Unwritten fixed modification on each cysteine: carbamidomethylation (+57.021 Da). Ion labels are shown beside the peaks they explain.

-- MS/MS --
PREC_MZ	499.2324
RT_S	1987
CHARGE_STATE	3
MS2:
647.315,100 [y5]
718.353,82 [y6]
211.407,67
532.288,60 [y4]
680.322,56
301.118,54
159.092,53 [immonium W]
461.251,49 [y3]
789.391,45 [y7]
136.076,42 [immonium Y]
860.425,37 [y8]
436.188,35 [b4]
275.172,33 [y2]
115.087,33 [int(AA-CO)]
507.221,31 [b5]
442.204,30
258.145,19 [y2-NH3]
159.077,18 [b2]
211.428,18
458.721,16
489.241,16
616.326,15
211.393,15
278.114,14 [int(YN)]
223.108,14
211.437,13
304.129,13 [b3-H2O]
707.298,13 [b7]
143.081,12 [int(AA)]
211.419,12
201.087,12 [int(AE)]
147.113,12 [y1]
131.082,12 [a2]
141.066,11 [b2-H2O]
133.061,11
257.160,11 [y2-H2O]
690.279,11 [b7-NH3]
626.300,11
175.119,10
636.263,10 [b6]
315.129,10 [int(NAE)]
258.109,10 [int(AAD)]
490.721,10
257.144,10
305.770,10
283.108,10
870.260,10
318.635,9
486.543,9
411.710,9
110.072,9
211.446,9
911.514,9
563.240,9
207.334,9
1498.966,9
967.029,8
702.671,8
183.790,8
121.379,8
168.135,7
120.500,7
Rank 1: ASYNAEAAADAWQK
Est. probability: 0.99
Not ruled out: none in contention
PTMs: none
Theoretical neutral mass: 1494.6739 Da
Bonds covered: 11 of 13
Protein match: Putative carboxymethylenebutenolidase (sll1298, P73163)
Location: 223-236
Taxon: Synechocystis sp.
Neutral mass: 1494.675 Da

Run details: Species: Synechocystis sp. PCC 6803 substr. GT-I. The sample: strain: PCC 6803 substrain GT-I; material: cells; medium: BG-11; setting: turbidostat photobioreactor, artificial day-night light regime, 7% CO2. The sample was digested using trypsin. Data were collected with HCD fragmentation on Q Exactive HF.